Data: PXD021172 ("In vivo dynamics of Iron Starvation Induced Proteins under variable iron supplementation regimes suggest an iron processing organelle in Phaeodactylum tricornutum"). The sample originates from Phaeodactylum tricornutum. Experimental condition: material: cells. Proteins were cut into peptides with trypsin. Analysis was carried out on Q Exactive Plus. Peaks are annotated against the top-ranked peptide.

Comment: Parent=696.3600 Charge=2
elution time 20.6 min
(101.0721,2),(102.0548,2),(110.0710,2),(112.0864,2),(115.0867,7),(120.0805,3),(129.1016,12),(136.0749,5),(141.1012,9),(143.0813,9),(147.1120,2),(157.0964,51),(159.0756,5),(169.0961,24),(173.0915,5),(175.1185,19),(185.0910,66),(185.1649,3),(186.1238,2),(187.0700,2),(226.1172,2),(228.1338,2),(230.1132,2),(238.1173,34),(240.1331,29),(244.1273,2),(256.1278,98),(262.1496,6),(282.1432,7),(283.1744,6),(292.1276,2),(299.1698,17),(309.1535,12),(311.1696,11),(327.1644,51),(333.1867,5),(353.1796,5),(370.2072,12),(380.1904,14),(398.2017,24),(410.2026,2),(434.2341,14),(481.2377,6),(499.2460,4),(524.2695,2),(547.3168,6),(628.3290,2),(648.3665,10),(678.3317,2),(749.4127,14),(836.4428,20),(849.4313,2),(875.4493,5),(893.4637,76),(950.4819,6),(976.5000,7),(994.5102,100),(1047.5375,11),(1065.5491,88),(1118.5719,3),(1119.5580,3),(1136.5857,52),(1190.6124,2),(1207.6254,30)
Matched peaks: 112.09 (R-NH3 immonium), 115.09 (AA-CO internal), 141.10 (PA-CO internal), 143.08 (AA internal), 157.10 (a2), 159.08 (TG internal), 169.10 (PA internal), 173.09 (AT internal), 175.12 (y1), 185.09 (b2), 226.12 (AAT-H2O internal), 228.13 (a3), 230.11 (ATG internal), 238.12 (b3-H2O), 240.13 (PAA internal), 244.13 (AAT internal), 256.13 (b3), 262.15 (y2), 299.17 (a4), 309.15 (b4-H2O), 311.17 (PAAA internal), 327.16 (b4), 333.19 (y3), 370.21 (a5), 380.19 (b5-H2O), 398.20 (b5), 434.23 (y4), 481.24 (b6-H2O), 499.25 (b6), 524.27 (y11-H2O++), 547.32 (y5), 648.37 (y6), 749.41 (y7), 836.44 (y8), 875.45 (y9-H2O), 893.46 (y9), 976.50 (y10-H2O), 994.51 (y10), 1047.54 (y11-H2O), 1065.55 (y11), 1118.57 (y12-H2O), 1119.56 (y12-NH3), 1136.59 (y12), 1207.63 (y13)
Top hit: SPAAATGSTTLTASR
Confidence: 0.99
Mods: none
Elemental formula: C56H98N18O23
Monoisotopic mass: 1390.7052 Da
Precursor error: +0.2 ppm
Bond coverage: 13 of 14
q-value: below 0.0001
Protein: Exocyst complex subunit EXOC6/Sec15 C-terminal domain-containing protein (PHATRDRAFT_42858, B7FPT6)
Position in protein: 578-592
Organism: Phaeodactylum tricornutum